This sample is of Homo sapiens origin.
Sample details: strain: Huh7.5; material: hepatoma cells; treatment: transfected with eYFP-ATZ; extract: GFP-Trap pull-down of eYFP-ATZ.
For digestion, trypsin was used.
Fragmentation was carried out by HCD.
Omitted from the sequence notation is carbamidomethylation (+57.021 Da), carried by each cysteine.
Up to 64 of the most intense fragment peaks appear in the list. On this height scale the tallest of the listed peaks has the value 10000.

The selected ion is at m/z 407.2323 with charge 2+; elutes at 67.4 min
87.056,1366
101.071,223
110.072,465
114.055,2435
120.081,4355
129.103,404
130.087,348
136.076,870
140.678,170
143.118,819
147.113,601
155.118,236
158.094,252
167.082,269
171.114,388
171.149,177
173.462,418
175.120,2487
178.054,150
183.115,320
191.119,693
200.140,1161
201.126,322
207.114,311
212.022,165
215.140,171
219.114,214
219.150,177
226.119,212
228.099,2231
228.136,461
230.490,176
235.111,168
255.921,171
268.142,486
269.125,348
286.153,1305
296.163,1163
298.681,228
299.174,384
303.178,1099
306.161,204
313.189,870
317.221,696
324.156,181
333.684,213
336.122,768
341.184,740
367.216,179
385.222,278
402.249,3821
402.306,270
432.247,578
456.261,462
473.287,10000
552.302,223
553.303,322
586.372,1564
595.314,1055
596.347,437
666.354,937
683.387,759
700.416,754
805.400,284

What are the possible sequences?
{"[Acetyl]-ANIAVQR": "very high"}

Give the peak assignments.
175.120: y1 | 303.178: y2 | 402.249: y3 | 473.287: y4 | 586.372: y5 | 700.416: y6 | 114.055: b1 | 228.099: b2 | 341.184: b3 | 158.094: y1-NH3 | 286.153: y2-NH3 | 385.222: y3-NH3 | 456.261: y4-NH3 | 683.387: y6-NH3 | 324.156: b3-NH3 | 313.189: a3 | 143.118: int(AV-CO) | 171.114: int(AV) | 200.140: int(NI-CO) | 228.136: int(NI) | 299.174: int(NIA) | 87.056: imm N | 101.071: imm Q

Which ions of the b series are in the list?
b1, b2 and b3.

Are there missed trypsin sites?
Zero.